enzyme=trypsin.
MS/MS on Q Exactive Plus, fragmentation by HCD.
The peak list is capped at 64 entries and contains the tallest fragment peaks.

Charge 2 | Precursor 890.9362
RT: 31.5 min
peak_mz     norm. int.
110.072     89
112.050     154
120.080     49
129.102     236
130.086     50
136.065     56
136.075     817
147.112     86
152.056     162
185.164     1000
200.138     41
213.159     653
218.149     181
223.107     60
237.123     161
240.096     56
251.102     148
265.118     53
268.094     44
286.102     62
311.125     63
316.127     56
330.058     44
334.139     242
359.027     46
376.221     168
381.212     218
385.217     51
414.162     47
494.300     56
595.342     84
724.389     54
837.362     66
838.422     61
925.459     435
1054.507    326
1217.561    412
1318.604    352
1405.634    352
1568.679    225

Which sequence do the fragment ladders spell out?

The uncharged mass of the precursor at m/z 890.9362 (2+) is 1779.858 Da.

y series, read from the C-terminus, beginning at water plus a proton (19.018):
y1 147.112: +128.094 = K
y2 218.149: +71.037 = A
y3 381.212: +163.063 = Y
y4 494.300: +113.088 = L/I
y5 595.342: +101.042 = T
y6 724.389: +129.047 = E
y7 838.422: +114.033 = N
y8 925.459: +87.037 = S
y9 1054.507: +129.048 = E
y10 1217.561: +163.054 = Y
y11 1318.604: +101.043 = T
y12 1405.634: +87.030 = S
Subtracting the last y ion from MH+: 375.23 = a stretch that the mass alone does not identify

b series read N-terminus first; origin at a proton (1.007):
b2 213.159: +212.152 = a gap, perhaps L/I + V
b3 376.221: +163.062 = Y

Combined: <gap 212.152>YSTYESNETLYAK. These steps give only the mass of each gap. L stands for leucine or isoleucine, which have the same mass.

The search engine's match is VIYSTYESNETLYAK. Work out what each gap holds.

212.152 Da is VI, whose residues add up to 212.152.
Its calculated mass is 1779.857 Da, and the precursor gives 1779.858.

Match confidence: confident, 99%
Marked peaks: 129.102 (y1-H2O), 130.086 (y1-NH3), 136.075 (immonium Y), 147.112 (y1), 185.164 (a2), 200.138 (y2-H2O), 213.159 (b2), 218.149 (y2), 223.107 (int YS-CO), 237.123 (int TY-CO), 251.102 (int YS), 265.118 (int TY), 376.221 (b3), 381.212 (y3), 494.300 (y4), 595.342 (y5), 724.389 (y6), 838.422 (y7), 925.459 (y8), 1054.507 (y9), 1217.561 (y10), 1318.604 (y11), 1405.634 (y12)